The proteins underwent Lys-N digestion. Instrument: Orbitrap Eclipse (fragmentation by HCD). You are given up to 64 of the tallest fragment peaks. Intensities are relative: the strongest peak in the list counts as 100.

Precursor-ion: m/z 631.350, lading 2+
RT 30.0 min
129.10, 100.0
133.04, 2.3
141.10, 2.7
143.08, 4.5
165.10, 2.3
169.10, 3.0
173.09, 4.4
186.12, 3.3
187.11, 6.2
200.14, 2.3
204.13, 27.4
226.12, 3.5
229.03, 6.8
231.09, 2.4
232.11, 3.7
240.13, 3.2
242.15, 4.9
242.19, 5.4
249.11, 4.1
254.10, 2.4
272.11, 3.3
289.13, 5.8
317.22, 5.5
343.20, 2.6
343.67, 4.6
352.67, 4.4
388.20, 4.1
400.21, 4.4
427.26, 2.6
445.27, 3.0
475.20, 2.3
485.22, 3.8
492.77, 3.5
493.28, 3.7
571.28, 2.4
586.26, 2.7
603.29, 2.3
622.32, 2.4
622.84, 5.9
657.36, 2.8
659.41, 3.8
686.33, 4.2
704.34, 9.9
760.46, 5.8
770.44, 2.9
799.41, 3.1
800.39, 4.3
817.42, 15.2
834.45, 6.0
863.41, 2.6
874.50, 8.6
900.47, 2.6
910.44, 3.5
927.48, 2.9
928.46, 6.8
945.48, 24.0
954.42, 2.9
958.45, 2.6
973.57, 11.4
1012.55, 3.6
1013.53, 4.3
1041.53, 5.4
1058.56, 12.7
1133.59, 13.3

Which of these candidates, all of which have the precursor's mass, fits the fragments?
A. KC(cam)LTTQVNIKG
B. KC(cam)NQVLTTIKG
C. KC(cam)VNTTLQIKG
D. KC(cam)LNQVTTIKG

Answer: C
Number of matched b and y ions: 7 for A, 7 for B, 16 for C and 7 for D.

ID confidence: confident, 99%
Fragment matches:
ion	m/z
imm(C(cam))	133.04
y2-H2O+	186.12
y2-NH3+	187.11
y2+	204.13
int. LQ	242.15
int. IK	242.19
b2-NH3+	272.11
b2+	289.13
y3+	317.22
int. TLQ	343.20
b6-H2O++	343.67
b6++	352.67
b3+	388.20
b7-H2O++	400.21
y4-H2O+	427.26
y4+	445.27
b4-NH3+	485.22
b5-NH3+	586.26
b5+	603.29
precursor-NH3++	622.84
y6+	659.41
b6-H2O+	686.33
b6+	704.34
y7+	760.46
b7-H2O+	799.41
b7-NH3+	800.39
b7+	817.42
y8+	874.50
b8-H2O+	927.48
b8-NH3+	928.46
b8+	945.48
y9+	973.57
b9-NH3+	1041.53
b9+	1058.56
y10+	1133.59